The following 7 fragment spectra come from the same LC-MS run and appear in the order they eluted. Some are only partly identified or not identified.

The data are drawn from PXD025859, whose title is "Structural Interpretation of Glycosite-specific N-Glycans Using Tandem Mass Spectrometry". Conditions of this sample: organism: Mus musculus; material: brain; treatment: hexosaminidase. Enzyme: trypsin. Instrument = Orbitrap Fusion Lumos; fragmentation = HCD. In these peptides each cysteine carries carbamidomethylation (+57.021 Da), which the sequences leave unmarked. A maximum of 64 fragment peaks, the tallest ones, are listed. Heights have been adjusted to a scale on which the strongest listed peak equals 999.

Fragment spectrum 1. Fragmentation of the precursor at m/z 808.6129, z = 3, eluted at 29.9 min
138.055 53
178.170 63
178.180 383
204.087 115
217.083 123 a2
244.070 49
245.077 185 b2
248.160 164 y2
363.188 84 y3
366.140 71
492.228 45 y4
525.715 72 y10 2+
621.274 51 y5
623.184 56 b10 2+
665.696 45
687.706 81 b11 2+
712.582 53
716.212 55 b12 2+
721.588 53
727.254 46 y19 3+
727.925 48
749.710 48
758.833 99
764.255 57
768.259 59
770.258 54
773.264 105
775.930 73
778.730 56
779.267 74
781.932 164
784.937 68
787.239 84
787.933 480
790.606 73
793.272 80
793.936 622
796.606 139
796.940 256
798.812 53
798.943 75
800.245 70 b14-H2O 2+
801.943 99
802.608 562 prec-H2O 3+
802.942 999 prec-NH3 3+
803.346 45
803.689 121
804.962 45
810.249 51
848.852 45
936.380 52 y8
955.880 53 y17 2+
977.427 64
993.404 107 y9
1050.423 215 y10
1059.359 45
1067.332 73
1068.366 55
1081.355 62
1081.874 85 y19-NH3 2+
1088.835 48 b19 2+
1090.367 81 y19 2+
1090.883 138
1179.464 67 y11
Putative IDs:
* DESEDTKEEEEGGEGEEEDTK, carrying an iron(III) ion in place of three protons (+52.911 Da) at an undetermined site, probable, 90%
Protein match: Neurofilament light polypeptide (Nefl, P08551)

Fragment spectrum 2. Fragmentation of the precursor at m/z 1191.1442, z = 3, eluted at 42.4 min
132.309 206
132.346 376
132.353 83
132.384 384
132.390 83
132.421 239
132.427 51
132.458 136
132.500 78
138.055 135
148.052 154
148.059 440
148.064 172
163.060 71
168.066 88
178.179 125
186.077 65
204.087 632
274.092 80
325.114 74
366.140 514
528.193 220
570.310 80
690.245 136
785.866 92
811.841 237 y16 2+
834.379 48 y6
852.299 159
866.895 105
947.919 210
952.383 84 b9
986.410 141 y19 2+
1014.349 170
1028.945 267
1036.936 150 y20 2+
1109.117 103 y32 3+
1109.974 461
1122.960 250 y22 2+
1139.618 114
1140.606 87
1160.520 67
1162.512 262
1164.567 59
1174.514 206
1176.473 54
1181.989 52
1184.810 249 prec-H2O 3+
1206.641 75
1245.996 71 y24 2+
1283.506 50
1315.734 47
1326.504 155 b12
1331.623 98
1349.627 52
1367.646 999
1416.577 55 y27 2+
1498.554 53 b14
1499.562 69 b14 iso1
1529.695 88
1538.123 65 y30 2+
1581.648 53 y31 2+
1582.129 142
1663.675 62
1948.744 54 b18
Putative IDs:
* NMYSGGENVQMN(deam)GDTPHDGGHGGGGHGDCEELQR isolated at M+1, probable, 90%
Bond coverage: 11 of 33

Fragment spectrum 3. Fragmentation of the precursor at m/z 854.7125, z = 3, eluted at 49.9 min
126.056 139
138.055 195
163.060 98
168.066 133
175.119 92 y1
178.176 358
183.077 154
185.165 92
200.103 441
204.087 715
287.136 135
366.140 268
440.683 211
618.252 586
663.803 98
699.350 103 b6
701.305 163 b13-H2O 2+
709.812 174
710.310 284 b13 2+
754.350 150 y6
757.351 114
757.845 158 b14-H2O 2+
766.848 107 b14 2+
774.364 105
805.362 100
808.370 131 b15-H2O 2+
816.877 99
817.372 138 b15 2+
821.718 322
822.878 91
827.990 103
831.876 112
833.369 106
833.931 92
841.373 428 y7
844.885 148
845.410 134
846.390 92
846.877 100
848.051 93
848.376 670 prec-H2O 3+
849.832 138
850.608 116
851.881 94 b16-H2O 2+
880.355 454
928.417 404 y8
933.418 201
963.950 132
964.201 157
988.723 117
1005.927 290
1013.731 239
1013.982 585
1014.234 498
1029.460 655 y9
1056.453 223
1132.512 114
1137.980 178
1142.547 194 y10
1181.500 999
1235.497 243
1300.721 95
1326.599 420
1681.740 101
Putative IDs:
* AFHTEISSSEN(deam)NTLTSSNTYNSR isolated at M+1, possible, 55%
* AFHTEISSSENN(deam)TLTSSNTYNSR isolated at M+1, unlikely, 35%
Protein match: Immunoglobulin superfamily member 11 (Igsf11, P0C673)

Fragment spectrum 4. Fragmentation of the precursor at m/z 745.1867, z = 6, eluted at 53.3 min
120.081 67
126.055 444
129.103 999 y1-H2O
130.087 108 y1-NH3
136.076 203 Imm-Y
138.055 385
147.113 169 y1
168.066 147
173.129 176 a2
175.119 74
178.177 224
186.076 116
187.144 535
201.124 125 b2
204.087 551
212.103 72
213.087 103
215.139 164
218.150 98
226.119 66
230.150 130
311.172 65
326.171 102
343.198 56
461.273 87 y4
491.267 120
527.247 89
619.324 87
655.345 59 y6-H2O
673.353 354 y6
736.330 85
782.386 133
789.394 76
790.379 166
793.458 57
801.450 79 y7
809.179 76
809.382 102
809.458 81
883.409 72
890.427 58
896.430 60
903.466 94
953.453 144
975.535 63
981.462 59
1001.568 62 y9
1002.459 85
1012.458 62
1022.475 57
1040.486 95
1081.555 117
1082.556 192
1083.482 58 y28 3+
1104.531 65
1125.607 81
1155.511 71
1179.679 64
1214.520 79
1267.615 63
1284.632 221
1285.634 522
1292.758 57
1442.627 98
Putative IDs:
* VTKPDLVHQEAVDKEES(ph)YESSGEHESLTMESLKPDEGKK, unlikely, 10%
* VTKPDLVHQEAVDKEESYESSGEHES(ph)LTMESLKPDEGKK, unlikely, 10%
* VTKPDLVHQEAVDKEESYES(ph)SGEHESLTMESLKPDEGKK, unlikely, 10%
* VTKPDLVHQEAVDKEESYESS(ph)GEHESLTMESLKPDEGKK, unlikely, 5%
The site of the modification is ambiguous.

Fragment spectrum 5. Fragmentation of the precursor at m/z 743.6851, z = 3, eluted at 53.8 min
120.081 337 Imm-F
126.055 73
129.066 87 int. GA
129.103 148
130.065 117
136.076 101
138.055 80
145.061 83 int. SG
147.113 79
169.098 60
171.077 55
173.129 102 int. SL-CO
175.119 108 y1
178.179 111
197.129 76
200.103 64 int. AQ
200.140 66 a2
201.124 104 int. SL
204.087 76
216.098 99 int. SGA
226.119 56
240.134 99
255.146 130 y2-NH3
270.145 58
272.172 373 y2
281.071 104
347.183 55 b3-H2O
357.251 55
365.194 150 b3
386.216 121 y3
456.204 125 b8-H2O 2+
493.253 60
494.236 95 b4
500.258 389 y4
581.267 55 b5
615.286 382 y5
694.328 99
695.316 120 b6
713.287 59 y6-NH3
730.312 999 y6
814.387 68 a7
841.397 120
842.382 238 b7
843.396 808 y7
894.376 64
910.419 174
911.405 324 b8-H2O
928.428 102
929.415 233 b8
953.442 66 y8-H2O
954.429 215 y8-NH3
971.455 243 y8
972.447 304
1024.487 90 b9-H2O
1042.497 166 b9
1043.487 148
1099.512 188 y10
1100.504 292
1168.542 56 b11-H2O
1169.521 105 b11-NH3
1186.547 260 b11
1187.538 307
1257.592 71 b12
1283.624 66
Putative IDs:
* NLHQ(deam)SNFSLSGAQIDDNNPR isolated at M+1, possible, 60%
* NLHQ(deam)SNFSLSGAQ(deam)IDDNNPR, unlikely, 15%
* NLHQSN(deam)FSLSGAQ(deam)IDDNNPR, unlikely, 10%

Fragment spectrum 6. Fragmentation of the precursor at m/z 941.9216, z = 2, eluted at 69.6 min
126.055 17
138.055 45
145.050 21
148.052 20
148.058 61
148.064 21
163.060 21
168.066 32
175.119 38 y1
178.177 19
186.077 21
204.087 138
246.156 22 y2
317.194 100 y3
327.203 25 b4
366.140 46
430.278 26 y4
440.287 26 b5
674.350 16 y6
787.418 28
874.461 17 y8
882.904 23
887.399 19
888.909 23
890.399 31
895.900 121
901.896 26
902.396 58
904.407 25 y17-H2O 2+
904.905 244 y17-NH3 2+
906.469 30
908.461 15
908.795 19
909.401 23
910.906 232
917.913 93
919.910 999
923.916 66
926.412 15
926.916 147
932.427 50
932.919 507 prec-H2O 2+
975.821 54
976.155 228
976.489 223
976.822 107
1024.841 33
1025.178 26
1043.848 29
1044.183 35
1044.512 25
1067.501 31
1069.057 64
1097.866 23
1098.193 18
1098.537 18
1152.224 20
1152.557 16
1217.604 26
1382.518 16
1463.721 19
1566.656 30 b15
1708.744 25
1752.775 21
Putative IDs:
* GVGIISEGNETVEDIAAR with an iron(III) ion in place of three protons (+52.911 Da); the site is not settled, possible, 40%

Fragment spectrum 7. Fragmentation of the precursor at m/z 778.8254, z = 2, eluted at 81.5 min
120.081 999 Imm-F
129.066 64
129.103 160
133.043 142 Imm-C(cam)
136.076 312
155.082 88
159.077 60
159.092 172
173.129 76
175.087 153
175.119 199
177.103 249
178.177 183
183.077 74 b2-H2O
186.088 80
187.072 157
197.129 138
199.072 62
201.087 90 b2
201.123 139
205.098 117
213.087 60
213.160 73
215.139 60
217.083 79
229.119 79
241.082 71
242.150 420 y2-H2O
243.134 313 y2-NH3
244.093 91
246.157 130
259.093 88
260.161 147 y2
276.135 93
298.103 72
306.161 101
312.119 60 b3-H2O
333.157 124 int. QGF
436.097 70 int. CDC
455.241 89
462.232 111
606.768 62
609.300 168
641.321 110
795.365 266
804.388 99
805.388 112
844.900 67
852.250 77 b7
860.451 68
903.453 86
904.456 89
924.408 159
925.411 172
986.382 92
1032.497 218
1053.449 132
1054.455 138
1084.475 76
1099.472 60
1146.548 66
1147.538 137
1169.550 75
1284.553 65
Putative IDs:
* EAESCDCLQGFQL, likely, 80%